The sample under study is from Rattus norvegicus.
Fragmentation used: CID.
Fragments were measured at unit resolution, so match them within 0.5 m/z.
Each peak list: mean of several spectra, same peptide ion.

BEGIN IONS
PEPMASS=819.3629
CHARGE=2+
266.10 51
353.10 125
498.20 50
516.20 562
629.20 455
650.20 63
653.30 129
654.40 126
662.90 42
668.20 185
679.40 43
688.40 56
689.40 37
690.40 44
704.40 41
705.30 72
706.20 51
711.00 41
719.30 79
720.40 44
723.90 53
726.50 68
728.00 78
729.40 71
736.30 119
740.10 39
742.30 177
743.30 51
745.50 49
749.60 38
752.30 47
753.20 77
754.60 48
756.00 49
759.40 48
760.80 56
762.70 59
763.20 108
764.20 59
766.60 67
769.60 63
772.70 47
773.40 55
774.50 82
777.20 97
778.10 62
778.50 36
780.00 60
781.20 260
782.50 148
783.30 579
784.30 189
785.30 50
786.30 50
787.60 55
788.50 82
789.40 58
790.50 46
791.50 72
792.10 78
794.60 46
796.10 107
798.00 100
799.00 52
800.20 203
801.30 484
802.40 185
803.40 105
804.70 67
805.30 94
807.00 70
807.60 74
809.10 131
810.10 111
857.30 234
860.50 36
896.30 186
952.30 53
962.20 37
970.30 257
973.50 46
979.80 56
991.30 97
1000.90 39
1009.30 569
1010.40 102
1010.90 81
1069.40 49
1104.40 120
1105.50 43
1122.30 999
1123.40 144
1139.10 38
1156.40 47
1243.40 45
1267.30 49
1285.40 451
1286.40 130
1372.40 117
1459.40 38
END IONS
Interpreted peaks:
| m/z | ion |
|---|---|
| 266.10 | y2 |
| 353.10 | y3 |
| 516.20 | y4 |
| 629.20 | y5 |
| 742.30 | y6 |
| 857.30 | y7 |
| 970.30 | y8 |
| 1069.40 | y9 |
| 1156.40 | y10 |
| 1243.40 | y11 |
| 668.20 | b6 |
| 781.20 | b7 |
| 896.30 | b8 |
| 1009.30 | b9 |
| 1122.30 | b10 |
| 1285.40 | b11 |
| 1372.40 | b12 |
| 952.30 | y8-18 |
| 650.20 | b6-18 |
| 763.20 | b7-18 |
| 991.30 | b9-18 |
| 1104.40 | b10-18 |
| 743.30 | y6 13C |
| 764.20 | b7-18 13C |
| 1010.40 | b9 13C |
| 1105.50 | b10-18 13C |
| 1123.40 | b10 13C |
| 1286.40 | b11 13C |
Best candidate: AC[Carbamidomethyl]YSSVLDLLYSSC[Carbamidomethyl] - 99%
Modified residues: carbamidomethylation on C2 and carbamidomethylation on C14 | From protein: Amino acid transporter heavy chain SLC3A1 (Slc3a1, Q64319) | Protein's organism: Rattus norvegicus | Order taken from the database: A1-Y3, S13-C14